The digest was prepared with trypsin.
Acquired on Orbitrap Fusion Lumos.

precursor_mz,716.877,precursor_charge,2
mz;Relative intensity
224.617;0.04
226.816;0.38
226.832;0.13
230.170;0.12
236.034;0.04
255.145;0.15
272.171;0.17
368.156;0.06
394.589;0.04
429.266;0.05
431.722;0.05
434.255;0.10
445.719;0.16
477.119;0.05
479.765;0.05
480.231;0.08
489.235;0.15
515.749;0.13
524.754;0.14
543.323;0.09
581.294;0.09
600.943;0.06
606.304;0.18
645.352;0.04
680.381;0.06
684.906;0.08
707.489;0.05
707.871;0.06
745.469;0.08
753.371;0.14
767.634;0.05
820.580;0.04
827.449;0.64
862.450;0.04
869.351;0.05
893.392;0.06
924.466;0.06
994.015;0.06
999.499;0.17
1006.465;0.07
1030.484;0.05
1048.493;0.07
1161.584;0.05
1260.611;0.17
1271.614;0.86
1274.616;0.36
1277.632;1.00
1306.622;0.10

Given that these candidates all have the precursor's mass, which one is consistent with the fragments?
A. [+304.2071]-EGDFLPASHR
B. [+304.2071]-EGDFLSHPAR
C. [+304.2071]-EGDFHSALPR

[+304.2071]-EGDFHSALPR, option C.

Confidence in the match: 99%
Peak annotations:
272.171  y2 +PR
543.323  y5 +SAL
680.381  y6 +H
827.449  y7 +F
999.499  y9 +GD
434.255  b1 +[+304.2071]-E
606.304  b3 +GD
753.371  b4 +F
445.719  b5++ +H
489.235  b6++ +S
1048.493  b7 +A
524.754  b7++
1161.584  b8 +L
581.294  b8++
255.145  y2-NH3
924.466  y8-H2O
480.231  b6-H2O++
1030.484  b7-H2O
515.749  b7-H2O++
707.871  parent-H2O++